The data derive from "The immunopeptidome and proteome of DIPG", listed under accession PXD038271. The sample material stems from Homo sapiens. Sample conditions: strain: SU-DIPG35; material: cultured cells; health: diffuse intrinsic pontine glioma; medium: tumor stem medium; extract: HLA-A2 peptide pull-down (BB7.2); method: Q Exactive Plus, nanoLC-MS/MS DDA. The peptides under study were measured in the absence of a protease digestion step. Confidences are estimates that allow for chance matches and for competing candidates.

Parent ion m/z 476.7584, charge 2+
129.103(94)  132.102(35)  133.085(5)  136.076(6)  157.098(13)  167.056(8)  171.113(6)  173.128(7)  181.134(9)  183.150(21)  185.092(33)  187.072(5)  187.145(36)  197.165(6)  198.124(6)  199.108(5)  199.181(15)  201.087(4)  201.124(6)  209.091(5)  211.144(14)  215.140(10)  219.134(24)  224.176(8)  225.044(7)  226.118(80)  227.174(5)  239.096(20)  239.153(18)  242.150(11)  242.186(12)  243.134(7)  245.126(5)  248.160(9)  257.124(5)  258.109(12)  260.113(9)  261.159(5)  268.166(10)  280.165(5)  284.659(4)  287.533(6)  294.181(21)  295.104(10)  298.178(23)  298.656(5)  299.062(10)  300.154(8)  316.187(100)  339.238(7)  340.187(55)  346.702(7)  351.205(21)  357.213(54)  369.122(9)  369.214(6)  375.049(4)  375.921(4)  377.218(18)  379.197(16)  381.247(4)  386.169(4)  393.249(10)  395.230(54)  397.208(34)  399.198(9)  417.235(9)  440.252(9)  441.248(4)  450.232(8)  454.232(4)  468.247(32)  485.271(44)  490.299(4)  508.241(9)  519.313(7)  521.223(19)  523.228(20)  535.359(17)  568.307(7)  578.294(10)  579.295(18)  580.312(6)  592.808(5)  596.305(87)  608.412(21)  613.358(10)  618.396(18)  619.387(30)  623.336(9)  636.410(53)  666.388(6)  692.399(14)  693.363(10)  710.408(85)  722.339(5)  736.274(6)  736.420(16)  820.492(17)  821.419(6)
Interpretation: PLGEAQPQI, 99%
Modifications: none
Elemental formula: C42H69N11O14
Theoretical neutral mass: 951.5025 Da
Precursor error: -0.3 ppm
Backbone bonds with an ion: 7 of 8
From protein: Inositol polyphosphate 5-phosphatase K (INPP5K, Q9BT40)
Residues: 440-448
Species: Homo sapiens
Order not shown by the fragments: P1-L2
Matched peaks: y1 at 132.102; y3 at 357.213; y4 at 485.271; b2 at 211.144; b3 at 268.166; b4 at 397.208; b5 at 468.247; b6 at 596.305; b7 at 693.363; b8 at 821.419; y2-18 at 242.150; y2-17 at 243.134; y3-17 at 340.187; b4-18 at 379.197; b5-18 at 450.232; b6-18 at 578.294; a2 at 183.150; a4 at 369.214; a5 at 440.252; a6 at 568.307; int(GEA) at 258.109; int(LGE) at 300.154; int(GEAQ) at 386.169
Looks chimeric with: KIPPVTPSI, 2+, precursor 476.29. Ions: y2 at 219.134; b2 at 242.186; y3 at 316.187; b3 at 339.238; y4 at 417.235; b5 at 535.359; y6 at 613.358; b6 at 636.410; y7 at 710.408; b8 at 820.492